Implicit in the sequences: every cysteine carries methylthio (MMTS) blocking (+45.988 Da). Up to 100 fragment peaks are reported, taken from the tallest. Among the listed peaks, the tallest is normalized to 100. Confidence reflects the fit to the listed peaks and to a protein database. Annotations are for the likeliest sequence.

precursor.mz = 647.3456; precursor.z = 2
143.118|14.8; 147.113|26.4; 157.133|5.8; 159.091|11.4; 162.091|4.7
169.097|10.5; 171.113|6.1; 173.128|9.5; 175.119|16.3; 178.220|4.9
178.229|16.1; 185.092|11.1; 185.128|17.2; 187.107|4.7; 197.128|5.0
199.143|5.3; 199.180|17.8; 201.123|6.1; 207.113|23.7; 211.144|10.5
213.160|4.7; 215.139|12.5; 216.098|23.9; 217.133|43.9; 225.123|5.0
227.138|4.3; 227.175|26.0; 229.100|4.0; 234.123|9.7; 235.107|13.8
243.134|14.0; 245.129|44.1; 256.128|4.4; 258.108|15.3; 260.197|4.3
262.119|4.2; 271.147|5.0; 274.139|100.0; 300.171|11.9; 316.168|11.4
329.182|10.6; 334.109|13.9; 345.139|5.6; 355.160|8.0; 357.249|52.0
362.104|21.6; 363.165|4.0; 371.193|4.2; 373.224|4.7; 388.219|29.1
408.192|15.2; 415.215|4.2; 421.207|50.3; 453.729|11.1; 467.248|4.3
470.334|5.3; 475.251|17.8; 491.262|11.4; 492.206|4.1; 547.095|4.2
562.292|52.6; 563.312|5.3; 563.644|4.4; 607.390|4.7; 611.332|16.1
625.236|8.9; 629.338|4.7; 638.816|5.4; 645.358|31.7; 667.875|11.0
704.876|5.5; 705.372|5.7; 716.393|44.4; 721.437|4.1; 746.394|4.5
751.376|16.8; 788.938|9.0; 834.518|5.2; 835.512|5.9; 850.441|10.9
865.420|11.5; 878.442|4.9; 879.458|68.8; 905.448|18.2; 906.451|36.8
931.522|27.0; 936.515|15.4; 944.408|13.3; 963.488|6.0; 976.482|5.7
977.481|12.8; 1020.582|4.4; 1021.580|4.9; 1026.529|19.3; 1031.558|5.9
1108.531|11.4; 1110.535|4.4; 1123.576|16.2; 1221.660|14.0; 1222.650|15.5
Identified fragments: 147.113 is y1, 388.219 is y4, 475.251 is y5, 645.358 is y7, 716.393 is y8, 879.458 is y9, 1026.529 is y10, 1123.576 is y11, 562.292 is y11^2, 171.113 is b2, 187.107 is y2-NH3, 274.139 is y3-NH3, 371.193 is y4-NH3, 143.118 is a2, 329.182 is internal-AGLS, 408.192 is internal-PFY
Leading candidate: GLPFYAGLSPSGK
Confidence: 99%
Not ruled out: nothing close
Molecular formula: C61H92N14O17; Intensity explained: 32%; Backbone bonds with an ion: 8 of 12; Source protein: MAX gene-associated protein (Mga, A2AWL7); Residues: 1442-1454; Residues the ladder does not order: G1-L2, G7-L8, P10-G12
Likely interfering peptide: FSQELLSNGELNHLPLK/3 at m/z 647.01, with 235.107 is b2, 260.197 is y2, 357.249 is y3, 363.165 is b3, 470.334 is y4, 492.206 is b4, 607.390 is y5, 721.437 is y6, 834.518 is y7, 1020.582 is y9, 1221.660 is y11

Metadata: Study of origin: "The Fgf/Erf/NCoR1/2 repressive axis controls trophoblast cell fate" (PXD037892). organism=Mus musculus. Sample details: strain: TSGFP trophoblast stem cell line; material: trophoblast stem cells; genotype: Tbl1x-3xFlag overexpression; treatment: PD0325901; dose: 3 µM; extract: anti-FLAG co-immunoprecipitation of nuclear extract, on-bead digest; method: Orbitrap Fusion Lumos. The proteins had been digested by trypsin. Spectra were acquired by HCD fragmentation.